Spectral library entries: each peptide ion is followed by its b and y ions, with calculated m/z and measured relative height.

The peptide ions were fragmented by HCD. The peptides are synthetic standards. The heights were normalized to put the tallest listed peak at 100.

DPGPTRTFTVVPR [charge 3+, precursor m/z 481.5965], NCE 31
175.119 3 y1
213.087 10 b2
270.108 5 b3
272.172 6 y2
371.240 6 y3
470.309 7 y4
488.290 1 y8++
538.814 5 y9++
571.356 9 y5
587.341 53 y10++
615.851 100 y11++
664.378 5 y12++
718.425 2 y6
725.358 3 b7
819.472 2 y7

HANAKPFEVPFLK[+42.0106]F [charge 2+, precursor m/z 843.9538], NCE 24
209.103 15 b2
323.146 4 b3
336.192 28 y2
394.183 5 b4
449.276 8 y3
522.278 9 b5
619.819 4 b11++
676.362 19 b12++
693.397 36 y5
761.414 100 b13++
766.399 1 b7
792.465 5 y6
895.442 6 b8
994.510 47 b9
1165.629 9 y9
1238.632 11 b11
1293.724 2 y10
1351.716 22 b12
1364.761 4 y11
1478.804 9 y12

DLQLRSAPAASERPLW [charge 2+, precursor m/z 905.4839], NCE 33
205.097 4 y1
229.118 7 b2
318.181 3 y2
357.177 13 b3
415.234 12 y3
470.261 2 b4
512.283 2 b10++
571.335 10 y4
626.362 7 b5
670.857 3 y12++
698.371 50 b13++
700.378 2 y5
713.394 3 b6
727.399 4 y13++
746.897 2 b14++
784.431 9 b7
787.410 3 y6
791.428 3 y14++
803.439 11 b15++
847.970 100 y15++
858.447 3 y7
952.521 4 b9
1023.558 5 b10
1026.537 22 y9
1097.574 7 y10
1110.590 3 b11
1184.606 13 y11
1239.633 6 b12

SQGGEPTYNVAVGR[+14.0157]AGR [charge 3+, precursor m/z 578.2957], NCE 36
175.119 5 y1
216.098 25 b2
273.119 4 b3
303.178 3 y3
330.141 2 b4
350.714 3 y7++
400.248 3 y8++
457.270 4 y9++
459.183 3 b5
530.316 2 y5
538.802 9 y10++
589.325 10 y11++
637.852 100 y12++
700.421 5 y7
702.373 6 y13++
730.884 14 y14++
751.373 5 b15++
759.395 80 y15++
913.533 2 y9

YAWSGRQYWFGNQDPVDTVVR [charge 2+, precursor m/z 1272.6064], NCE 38
175.119 22 y1
235.108 2 b2
274.187 3 y2
373.256 3 y3
421.187 1 b3
474.303 52 y4
508.219 1 b4
589.330 4 y5
721.342 7 b6
785.452 100 y7
849.400 1 b7
900.479 1 y8
1012.464 2 b8
1198.543 3 b9
1199.601 6 y11
1345.611 1 b10
1346.670 5 y12
1759.761 7 b14

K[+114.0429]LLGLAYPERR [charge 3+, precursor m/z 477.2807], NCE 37
166.114 5 y2++
175.119 19 y1
279.161 8 y4++
331.220 12 y2
356.229 3 b2
360.693 4 y5++
396.212 5 y6++
452.754 6 y7++
460.263 1 y3
469.313 3 b3
481.264 41 y8++
537.806 100 y9++
557.315 15 y4
594.348 49 y10++
720.379 5 y5
791.416 6 y6
961.521 5 y8
1074.605 1 y9

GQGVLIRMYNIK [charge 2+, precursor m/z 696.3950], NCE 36
147.113 85 y1
186.087 79 b2
243.109 82 b3
260.197 39 y2
342.177 12 b4
374.240 14 y3
455.261 6 b5
469.268 2 y7++
525.810 5 y8++
537.303 10 y4
575.344 4 y9++
603.855 11 y10++
668.344 7 y5
724.446 16 b7
824.445 27 y6
855.487 13 b8
937.529 38 y7
1018.550 18 b9
1050.613 78 y8
1132.593 100 b10
1149.681 13 y9
1206.703 69 y10
1245.677 10 b11